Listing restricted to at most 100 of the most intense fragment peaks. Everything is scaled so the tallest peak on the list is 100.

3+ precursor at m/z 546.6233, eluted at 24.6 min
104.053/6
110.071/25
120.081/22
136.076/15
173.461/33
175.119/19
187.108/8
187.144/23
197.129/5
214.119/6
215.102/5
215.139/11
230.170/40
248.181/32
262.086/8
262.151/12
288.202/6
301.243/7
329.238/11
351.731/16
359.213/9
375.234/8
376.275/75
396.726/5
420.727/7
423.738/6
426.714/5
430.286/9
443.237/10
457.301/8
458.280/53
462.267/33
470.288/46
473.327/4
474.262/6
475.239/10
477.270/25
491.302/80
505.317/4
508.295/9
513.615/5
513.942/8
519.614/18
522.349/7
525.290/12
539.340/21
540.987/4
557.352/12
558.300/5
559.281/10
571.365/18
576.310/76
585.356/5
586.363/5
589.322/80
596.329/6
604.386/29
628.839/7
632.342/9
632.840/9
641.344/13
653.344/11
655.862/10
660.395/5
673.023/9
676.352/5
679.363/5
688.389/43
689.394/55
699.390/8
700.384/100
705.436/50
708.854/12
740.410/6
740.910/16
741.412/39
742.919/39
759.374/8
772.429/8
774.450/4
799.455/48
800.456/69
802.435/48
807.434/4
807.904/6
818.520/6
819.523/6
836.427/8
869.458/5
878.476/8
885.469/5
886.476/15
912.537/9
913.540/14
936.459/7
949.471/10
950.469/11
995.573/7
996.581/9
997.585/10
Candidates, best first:
* [+229.1629]-EVMVNM[+15.9949]LNSLSR (prob. 99%)
Modified residues: a TMT 6/10/11-plex tag on the N-terminus and oxidation on M6
Chemical formula: C65[13C]4H121N18[15N]O22S2
Monoisotopic mass: 1636.8480 Da
Error: +0.1 ppm
Matched intensity: 32%
Bond coverage: 11 of 11
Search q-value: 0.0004
From protein: Sperm microtubule inner protein 6 (SPMIP6, Q8NCR6)
Residues: 160-171
Species: Homo sapiens
Assignments: 104.05 immonium M; 175.12 y1; 230.17 tag ion; 262.15 y2; 359.21 b1; 375.23 y3; 430.29 a2; 458.28 b2; 462.27 y4; 525.29 precursor-CH4SO³⁺; 558.30 y5-H2O; 559.28 y5-NH3; 576.31 y5; 589.32 b3; 660.40 a4; 688.39 b4; 689.39 y6; 772.43 y7-CH4SO; 802.44 b5; 836.43 y7; 885.47 b6-CH4SO; 886.48 y8-CH4SO; 949.47 b6; 950.47 y8

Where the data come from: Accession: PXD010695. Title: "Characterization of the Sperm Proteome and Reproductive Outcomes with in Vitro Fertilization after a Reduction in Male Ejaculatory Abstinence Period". The material is from Homo sapiens. Digestion: trypsin. Mass spectrometer Orbitrap Fusion, fragmentation HCD.